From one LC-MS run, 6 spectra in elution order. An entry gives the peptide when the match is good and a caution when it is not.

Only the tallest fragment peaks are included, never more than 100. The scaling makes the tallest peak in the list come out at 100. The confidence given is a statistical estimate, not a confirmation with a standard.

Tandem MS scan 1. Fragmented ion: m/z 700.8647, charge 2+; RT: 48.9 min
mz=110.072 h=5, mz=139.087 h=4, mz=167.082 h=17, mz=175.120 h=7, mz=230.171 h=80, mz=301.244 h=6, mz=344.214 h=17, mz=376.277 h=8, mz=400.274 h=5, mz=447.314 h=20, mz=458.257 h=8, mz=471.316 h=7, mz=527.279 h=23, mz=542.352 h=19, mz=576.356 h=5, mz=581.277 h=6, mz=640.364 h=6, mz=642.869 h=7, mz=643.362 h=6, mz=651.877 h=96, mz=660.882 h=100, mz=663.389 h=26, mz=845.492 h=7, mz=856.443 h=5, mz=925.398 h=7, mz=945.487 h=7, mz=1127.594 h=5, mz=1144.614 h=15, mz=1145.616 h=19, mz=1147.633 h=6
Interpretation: (+229.16)-NNS(+79.97)ISEAK(+229.16)
Posterior probability: 0.99
Elemental formula: C50[13C]8H100N13[15N]2O22P
Protein match: 1-phosphatidylinositol 4,5-bisphosphate phosphodiesterase beta-3 (Plcb3, P51432)
Residues: 1103-1110
Protein's organism: Mus musculus
Order taken from the database: S3-I4
Marked peaks:
230.171  cleaved tag
344.214  b1
376.277  y1
447.314  y2
458.257  b2
527.279  b3-H3PO4
576.356  y3
640.364  b4-H3PO4
651.877  parent-H3PO4(2+)
663.389  y4
845.492  y6-H3PO4
856.443  b6-H3PO4

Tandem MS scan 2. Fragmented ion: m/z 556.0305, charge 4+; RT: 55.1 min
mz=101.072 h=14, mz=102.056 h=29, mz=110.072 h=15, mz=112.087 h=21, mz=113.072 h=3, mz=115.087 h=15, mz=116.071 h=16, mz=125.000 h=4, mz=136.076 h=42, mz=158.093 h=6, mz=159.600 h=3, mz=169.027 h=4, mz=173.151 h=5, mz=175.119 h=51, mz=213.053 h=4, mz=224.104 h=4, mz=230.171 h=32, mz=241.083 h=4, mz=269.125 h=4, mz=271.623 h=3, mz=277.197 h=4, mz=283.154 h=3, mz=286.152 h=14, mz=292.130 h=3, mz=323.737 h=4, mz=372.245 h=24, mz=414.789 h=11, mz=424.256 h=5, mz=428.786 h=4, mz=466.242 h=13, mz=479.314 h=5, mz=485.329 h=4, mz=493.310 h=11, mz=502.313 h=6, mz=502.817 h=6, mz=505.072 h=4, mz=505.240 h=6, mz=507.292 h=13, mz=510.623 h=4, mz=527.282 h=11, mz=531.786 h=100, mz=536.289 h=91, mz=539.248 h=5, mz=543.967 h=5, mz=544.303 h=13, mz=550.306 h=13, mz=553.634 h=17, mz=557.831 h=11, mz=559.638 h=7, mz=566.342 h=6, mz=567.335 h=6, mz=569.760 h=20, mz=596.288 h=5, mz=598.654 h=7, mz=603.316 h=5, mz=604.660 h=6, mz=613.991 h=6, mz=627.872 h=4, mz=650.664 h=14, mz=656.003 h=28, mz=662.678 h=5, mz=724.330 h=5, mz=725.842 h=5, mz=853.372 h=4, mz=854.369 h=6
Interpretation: (+229.16)-SK(+229.16)S(+79.97)IEEREEEYQR
Posterior probability: 0.50
Could also be: (+229.16)-S(+79.97)K(+229.16)SIEEREEEYQR, probability 0.50
Too few site-determining ions to place the modification firmly.
Marked peaks, taking the likeliest candidate:
101.072  Imm-Q
102.056  Imm-E
112.087  Imm-R-NH3
136.076  Imm-Y
158.093  y1-NH3
175.119  y1
230.171  cleaved tag
286.152  y2-NH3
372.245  b3-H3PO4(2+)
428.786  b4-H3PO4(2+)
466.242  y3
493.310  b5-H3PO4(2+)
505.240  y7(2+)
557.831  b6-H3PO4(2+)
569.760  y8(2+)
724.330  y5
853.372  y6

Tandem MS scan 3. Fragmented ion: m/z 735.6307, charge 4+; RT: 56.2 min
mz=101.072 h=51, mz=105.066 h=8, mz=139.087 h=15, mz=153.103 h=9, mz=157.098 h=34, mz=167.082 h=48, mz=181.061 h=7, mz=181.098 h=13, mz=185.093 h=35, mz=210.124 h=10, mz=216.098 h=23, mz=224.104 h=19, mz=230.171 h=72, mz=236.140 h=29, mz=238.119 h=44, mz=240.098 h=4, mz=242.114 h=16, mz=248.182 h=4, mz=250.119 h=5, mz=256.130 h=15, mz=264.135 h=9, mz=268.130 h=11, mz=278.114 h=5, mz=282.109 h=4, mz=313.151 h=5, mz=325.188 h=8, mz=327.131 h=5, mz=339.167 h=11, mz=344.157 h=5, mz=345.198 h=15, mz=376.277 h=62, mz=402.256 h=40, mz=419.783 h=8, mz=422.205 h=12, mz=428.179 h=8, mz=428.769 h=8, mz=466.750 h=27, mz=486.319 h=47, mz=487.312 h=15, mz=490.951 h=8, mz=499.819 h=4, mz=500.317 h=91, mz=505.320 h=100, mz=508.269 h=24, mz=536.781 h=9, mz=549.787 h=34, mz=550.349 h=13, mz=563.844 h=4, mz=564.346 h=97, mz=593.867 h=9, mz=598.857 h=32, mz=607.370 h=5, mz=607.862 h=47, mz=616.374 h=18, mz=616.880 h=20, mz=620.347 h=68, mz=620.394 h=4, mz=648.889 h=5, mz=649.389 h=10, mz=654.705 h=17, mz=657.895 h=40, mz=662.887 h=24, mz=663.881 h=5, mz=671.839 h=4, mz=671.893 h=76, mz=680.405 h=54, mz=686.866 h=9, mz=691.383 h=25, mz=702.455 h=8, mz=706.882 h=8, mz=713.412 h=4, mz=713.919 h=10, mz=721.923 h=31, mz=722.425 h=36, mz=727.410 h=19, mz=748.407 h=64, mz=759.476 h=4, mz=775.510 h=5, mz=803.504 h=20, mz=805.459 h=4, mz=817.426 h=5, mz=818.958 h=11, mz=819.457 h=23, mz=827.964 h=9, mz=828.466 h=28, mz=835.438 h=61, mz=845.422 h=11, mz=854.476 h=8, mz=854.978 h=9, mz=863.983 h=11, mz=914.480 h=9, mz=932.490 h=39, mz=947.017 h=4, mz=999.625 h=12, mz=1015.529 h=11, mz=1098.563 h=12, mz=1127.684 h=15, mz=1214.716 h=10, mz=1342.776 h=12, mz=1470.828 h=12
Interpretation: (+229.16)-DK(+229.16)TPVQSQQPSATT(+79.97)PSGADEK(+229.16)
Posterior probability: 0.85
Could also be: (+229.16)-DK(+229.16)TPVQSQQPS(+79.97)ATTPSGADEK(+229.16), probability 0.15
Too few site-determining ions to place the modification firmly.
Elemental formula: C113[13C]12H207N29[15N]3O46P
Protein match: 26S proteasome non-ATPase regulatory subunit 2 (Psmd2, Q8VDM4)
Residues: 7-27
Protein's organism: Mus musculus
Order taken from the database: P4-V5, P10-S11, A12-T14
Marked peaks, taking the likeliest candidate:
101.072  Imm-Q
157.098  int. PS-CO
167.082  int. PS-H2O
185.093  int. PS
216.098  int. QS
224.104  int. PSG-H2O
230.171  cleaved tag
238.119  int. PSA-H2O
242.114  int. PSG
256.130  int. PSA
313.151  int. QPS
325.188  int. PVQ
344.157  int. QSQ
345.198  b1
376.277  y1
402.256  b3(2+)
428.179  int. PSGAD
466.750  y7(2+)
487.312  y2-H2O
500.317  b5(2+)
505.320  y2
508.269  y8-H3PO4(2+)
564.346  b6(2+)
598.857  b7-H2O(2+)
607.862  b7(2+)
620.347  y3
662.887  b8-H2O(2+)
671.893  b8(2+)
691.383  y4
702.455  b2
727.410  b9-NH3(2+)
748.407  y5
775.510  a3
803.504  b3
817.426  y6-H2O
818.958  b11-H2O(2+)
819.457  b11-NH3(2+)
827.964  b11(2+)
835.438  y6
854.476  b12-H2O(2+)
854.978  b12-H2O(2+) iso1
914.480  y7-H2O
932.490  y7
999.625  b5
1015.529  y8-H3PO4
1127.684  b6
1214.716  b7
1342.776  b8
1470.828  b9

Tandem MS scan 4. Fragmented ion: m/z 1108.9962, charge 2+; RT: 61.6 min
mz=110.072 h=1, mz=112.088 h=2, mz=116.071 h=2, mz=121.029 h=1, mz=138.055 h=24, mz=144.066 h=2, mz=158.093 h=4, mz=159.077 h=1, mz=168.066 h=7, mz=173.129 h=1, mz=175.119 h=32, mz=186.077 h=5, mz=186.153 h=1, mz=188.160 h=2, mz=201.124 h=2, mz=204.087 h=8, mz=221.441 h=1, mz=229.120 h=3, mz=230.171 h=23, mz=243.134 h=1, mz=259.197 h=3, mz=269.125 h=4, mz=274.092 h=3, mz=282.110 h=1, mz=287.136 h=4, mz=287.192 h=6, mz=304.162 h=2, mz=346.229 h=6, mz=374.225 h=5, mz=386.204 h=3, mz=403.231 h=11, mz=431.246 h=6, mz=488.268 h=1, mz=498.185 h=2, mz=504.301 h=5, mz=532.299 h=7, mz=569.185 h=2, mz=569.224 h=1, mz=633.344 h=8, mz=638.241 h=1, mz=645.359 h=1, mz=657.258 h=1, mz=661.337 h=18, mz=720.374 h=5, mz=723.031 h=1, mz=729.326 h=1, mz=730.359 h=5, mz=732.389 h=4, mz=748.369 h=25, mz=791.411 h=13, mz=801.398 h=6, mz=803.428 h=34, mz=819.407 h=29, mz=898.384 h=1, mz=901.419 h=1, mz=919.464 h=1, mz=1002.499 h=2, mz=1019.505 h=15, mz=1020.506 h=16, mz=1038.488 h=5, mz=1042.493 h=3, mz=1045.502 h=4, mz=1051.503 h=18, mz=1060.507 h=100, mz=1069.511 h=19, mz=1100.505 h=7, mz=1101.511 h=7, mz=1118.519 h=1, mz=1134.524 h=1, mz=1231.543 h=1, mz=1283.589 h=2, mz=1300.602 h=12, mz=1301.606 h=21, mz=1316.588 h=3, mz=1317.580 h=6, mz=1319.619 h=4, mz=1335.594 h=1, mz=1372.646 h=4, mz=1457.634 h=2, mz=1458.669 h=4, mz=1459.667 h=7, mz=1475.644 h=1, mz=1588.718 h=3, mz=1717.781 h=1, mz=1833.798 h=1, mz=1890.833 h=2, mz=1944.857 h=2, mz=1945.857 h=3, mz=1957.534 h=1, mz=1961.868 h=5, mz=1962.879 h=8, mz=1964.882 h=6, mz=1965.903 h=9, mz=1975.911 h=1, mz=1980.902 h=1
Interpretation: (+229.16)-GSGTESAPS(+79.97)DTDASLEVER
Posterior probability: 0.98
Elemental formula: C83[13C]4H143N23[15N]O41P
Protein match: Tectonin beta-propeller repeat-containing protein 1 (Tecpr1, Q80VP0)
Residues: 405-423
Protein's organism: Mus musculus
Order taken from the database: P8-S9, T11-D12, L15-E16
Marked peaks:
112.088  Imm-R-NH3
158.093  y1-NH3
175.119  y1
230.171  cleaved tag
259.197  a1
287.136  y2-NH3
287.192  b1
304.162  y2
346.229  a2
374.225  b2
386.204  y3-NH3
403.231  y3
431.246  b3
504.301  a4
532.299  b4
633.344  a5
645.359  y5
661.337  b5
720.374  a6
730.359  b6-H2O
732.389  y6
748.369  b6
791.411  a7
801.398  b7-H2O
803.428  y7
819.407  b7
1019.505  y9
1020.506  y9 iso1
1100.505  b10-H3PO4
1101.511  b10-H3PO4 iso1
1134.524  y10
1300.602  y12-H3PO4
1316.588  b12-H3PO4
1458.669  y14-H3PO4
1459.667  y14-H3PO4 iso1

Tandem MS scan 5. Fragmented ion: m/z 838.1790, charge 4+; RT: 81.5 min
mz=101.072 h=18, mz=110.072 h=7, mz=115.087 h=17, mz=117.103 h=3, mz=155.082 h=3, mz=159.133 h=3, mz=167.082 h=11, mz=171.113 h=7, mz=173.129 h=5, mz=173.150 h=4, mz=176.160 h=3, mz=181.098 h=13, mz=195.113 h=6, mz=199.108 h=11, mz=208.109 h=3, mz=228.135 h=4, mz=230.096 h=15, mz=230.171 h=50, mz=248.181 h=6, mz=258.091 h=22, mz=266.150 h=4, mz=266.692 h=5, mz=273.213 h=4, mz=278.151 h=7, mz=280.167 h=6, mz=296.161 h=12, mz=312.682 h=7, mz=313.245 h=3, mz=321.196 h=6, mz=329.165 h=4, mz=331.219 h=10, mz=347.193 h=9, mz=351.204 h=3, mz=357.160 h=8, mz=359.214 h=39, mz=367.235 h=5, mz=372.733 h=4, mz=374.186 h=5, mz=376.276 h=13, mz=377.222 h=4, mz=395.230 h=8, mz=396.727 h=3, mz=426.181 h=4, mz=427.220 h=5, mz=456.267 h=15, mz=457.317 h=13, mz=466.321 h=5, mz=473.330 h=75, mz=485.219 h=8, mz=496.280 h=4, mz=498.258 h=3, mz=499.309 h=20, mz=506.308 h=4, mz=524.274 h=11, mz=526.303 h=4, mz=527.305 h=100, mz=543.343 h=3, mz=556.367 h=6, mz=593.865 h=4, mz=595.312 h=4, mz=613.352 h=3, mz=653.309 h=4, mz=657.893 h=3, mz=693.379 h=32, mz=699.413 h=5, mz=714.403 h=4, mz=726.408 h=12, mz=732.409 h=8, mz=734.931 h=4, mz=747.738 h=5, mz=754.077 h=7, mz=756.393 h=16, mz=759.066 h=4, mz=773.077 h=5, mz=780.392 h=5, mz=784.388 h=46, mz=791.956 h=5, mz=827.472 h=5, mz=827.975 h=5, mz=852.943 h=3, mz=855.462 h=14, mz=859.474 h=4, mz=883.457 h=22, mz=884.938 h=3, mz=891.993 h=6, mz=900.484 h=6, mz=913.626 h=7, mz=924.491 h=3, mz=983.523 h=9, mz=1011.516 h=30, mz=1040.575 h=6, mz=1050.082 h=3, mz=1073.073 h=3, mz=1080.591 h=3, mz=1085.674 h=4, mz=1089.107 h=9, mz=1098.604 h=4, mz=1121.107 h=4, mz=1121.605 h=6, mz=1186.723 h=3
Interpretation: (+229.16)-EPAPC(+57.02)VQPPTVEANAM(+15.99)QTGDK(+229.16)T(+79.97)PK(+229.16)
Posterior probability: 0.99
Elemental formula: C132[13C]12H237N33[15N]3O48PS2
Protein match: Breast carcinoma-amplified sequence 1 homolog (Bcas1, Q80YN3)
Residues: 570-593
Protein's organism: Mus musculus
Order taken from the database: P4-C5, P8-D20, K21-T22
Marked peaks:
101.072  Imm-Q
171.113  int. PT-CO
181.098  int. PT-H2O
195.113  int. PP
199.108  int. PT
228.135  int. VQ
230.096  int. PC(+57.02)-CO
230.171  cleaved tag
258.091  int. PC(+57.02)
266.150  int. PAP
278.151  int. PPT-H2O
296.161  int. PPT
331.219  a1
357.160  int. PC(+57.02)V
359.214  b1
376.276  y1
395.230  int. PPTV
426.181  int. PAPC(+57.02)
427.220  int. PTVE
456.267  b2
457.317  y4-H3PO4(2+)
473.330  y2
485.219  int. PC(+57.02)VQ
498.258  int. PTVEA
499.309  a3
506.308  y4(2+)
524.274  int. PPTVE
527.305  b3
543.343  y6-H3PO4(2+)
556.367  y3-H3PO4
593.865  y7-H3PO4(2+)
595.312  int. PPTVEA
653.309  int. PAPC(+57.02)VQ
657.893  y8-H3PO4(2+)
756.393  a5
784.388  b5
855.462  a6
859.474  y12-H3PO4(2+)
883.457  b6
913.626  y4-H3PO4
983.523  a7
1011.516  b7
1085.674  y6-H3PO4
1121.107  y17-H3PO4(2+)
1121.605  y17-H3PO4(2+) iso1
1186.723  y7-H3PO4

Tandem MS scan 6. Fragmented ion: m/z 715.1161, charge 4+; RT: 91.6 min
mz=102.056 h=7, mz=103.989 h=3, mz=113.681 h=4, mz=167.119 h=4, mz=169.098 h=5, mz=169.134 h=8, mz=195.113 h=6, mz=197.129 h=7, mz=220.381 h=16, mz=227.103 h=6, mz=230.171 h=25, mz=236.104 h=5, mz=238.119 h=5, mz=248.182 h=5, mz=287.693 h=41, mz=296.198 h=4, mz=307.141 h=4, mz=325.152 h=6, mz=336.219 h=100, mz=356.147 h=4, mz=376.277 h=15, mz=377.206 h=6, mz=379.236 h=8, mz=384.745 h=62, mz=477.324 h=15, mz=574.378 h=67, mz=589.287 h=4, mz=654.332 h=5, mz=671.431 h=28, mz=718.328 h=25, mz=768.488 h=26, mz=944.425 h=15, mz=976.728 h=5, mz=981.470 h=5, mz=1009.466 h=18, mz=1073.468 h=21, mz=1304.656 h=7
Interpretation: (+229.16)-M(+15.99)PDEPEEPVVTVSS(+79.97)PAVPPPTK(+229.16)
Posterior probability: 0.65
Could also be: (+229.16)-M(+15.99)PDEPEEPVVTVS(+79.97)SPAVPPPTK(+229.16), probability 0.15; (+229.16)-M(+15.99)PDEPEEPVVT(+79.97)VSSPAVPPPTK(+229.16), probability 0.10
Too few site-determining ions to place the modification firmly.
Protein match: Bromodomain-containing protein 4 (Brd4, Q9ESU6)
Residues: 458-479
Protein's organism: Mus musculus
Marked peaks, taking the likeliest candidate:
102.056  Imm-E
167.119  int. PP-CO
169.098  int. PA
169.134  int. PV-CO
195.113  int. PP
197.129  int. PV
227.103  int. EP
230.171  cleaved tag
287.693  y3(2+)
296.198  int. PVV
336.219  y4(2+)
356.147  int. EPE
376.277  y1
377.206  b1
384.745  y5(2+)
477.324  y2
574.378  y3
589.287  b3
654.332  b4-CH4SO
671.431  y4
718.328  b4
768.488  y5
944.425  b6
1009.466  b7-CH4SO
1073.468  b7
1304.656  b10-CH4SO

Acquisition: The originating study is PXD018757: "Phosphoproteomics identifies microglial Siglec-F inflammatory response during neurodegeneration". The sample was prepared from Mus musculus. Sample details: method: TMT labelled, phosphopeptide enrichment, LC-MS/MS. The digest was prepared with trypsin. The technique used to fragment the peptides was HCD.